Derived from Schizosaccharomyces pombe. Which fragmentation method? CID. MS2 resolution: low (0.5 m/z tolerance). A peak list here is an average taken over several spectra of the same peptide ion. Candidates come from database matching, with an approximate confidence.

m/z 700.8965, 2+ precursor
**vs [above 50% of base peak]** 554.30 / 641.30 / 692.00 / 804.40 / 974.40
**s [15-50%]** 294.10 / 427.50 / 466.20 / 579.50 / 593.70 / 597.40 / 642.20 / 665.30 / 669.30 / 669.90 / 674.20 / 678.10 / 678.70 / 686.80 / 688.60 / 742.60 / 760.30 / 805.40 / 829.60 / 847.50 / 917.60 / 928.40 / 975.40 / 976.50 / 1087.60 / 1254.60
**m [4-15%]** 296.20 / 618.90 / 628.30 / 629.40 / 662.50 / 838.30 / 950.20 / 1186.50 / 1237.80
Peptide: LTVLGLYSFLM[+15.9949]K
Probability correct: 99%
Also possible: nothing close
Elemental formula: C67H109N13O17S
Matched intensity: 56%
Bonds covered: 8 of 11
From protein: Protein sda1 (sda1, Q10342)
Residues whose order the peaks leave open: L1-V3, F9-L10
Explained peaks: 294.10: y2+ | 296.20: b3-H2O+ | 554.30: y4+ | 597.40: b6+ | 641.30: y5+ | 642.20: y5+ 13C | 692.00: precursor-H2O++ | 804.40: y6+ | 805.40: y6+ 13C | 847.50: b8+ | 917.60: y7+ | 974.40: y8+ | 975.40: y8+ 13C | 1087.60: y9+ | 1254.60: b11+